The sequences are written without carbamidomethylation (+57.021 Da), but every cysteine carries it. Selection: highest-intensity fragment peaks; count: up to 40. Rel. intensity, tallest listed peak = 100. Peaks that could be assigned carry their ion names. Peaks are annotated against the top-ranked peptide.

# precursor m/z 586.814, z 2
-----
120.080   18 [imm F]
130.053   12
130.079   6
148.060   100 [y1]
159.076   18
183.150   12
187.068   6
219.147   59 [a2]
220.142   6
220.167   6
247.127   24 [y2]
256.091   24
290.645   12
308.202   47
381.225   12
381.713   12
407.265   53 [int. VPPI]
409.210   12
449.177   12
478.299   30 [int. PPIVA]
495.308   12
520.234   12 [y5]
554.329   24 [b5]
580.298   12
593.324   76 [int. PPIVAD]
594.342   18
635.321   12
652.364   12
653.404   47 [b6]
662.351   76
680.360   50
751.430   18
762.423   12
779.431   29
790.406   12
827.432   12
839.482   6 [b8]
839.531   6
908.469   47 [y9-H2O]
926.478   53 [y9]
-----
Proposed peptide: FVPPIVADSVE
Assignment confidence: confident
Runners-up: nothing close
Elemental formula: C55H85N11O17
Matched intensity: 54%
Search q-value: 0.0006
Species: Cicer arietinum
Stretches of unproven order: F1-V2, P3-I5, A7-D8

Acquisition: In terms of species, the sample is from Cicer arietinum. Proteolytic enzyme: trypsin. Data were collected on TripleTOF 6600.